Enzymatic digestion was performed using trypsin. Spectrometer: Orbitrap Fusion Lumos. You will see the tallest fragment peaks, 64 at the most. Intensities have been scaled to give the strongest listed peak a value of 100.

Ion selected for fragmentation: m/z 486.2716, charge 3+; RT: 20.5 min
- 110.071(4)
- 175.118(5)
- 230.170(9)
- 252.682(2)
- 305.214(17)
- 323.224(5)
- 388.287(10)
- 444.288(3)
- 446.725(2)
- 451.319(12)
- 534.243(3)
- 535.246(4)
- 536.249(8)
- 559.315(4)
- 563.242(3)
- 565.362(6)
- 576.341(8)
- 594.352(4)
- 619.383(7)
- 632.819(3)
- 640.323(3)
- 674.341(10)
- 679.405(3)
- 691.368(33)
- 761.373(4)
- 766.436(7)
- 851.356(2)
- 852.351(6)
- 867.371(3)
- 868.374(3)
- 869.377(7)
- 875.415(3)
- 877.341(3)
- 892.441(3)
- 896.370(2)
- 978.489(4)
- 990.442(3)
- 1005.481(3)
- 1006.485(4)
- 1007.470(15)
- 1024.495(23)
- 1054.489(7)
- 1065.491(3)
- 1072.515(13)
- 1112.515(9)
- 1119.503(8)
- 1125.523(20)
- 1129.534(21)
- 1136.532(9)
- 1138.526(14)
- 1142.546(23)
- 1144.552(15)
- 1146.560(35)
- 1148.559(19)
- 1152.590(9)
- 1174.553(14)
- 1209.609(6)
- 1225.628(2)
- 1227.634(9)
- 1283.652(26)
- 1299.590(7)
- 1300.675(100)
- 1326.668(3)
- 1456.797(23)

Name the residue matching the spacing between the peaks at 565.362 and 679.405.
The peaks are 114.043 apart, matching asparagine (N) with residue mass 114.043.

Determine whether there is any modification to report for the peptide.
The answer is yes: a TMTpro tag on the N-terminus and a TMTpro tag on K7.

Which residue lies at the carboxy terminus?
Lysine [K].

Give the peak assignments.
y1 +K[TMTpro] = 451.319 | y2 +N = 565.362 | y3 +N = 679.405 | y4 +S = 766.436 | b2 +[TMTpro]-RD = 576.341 | b3 +D = 691.368 | b5 +SN = 892.441 | b5(2+) = 446.725 | b6 +N = 1006.485 | b2-NH3 = 559.315 | b3-NH3 = 674.341 | b4-NH3 = 761.373 | b5-NH3 = 875.415 | a6 = 978.489 | parent = 1456.797 | intact tag = 305.214

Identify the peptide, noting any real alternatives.
[TMTpro]-RDDSNNK[TMTpro] [0.99]

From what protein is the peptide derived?
Zinc finger protein 638 (Znf638, Q61464), residues 1499 to 1505; the same sequence is also encoded elsewhere (other genes: 1).

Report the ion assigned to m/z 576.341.
It is b2 at m/z 576.341: the first 2 residues (RD), charge 1+.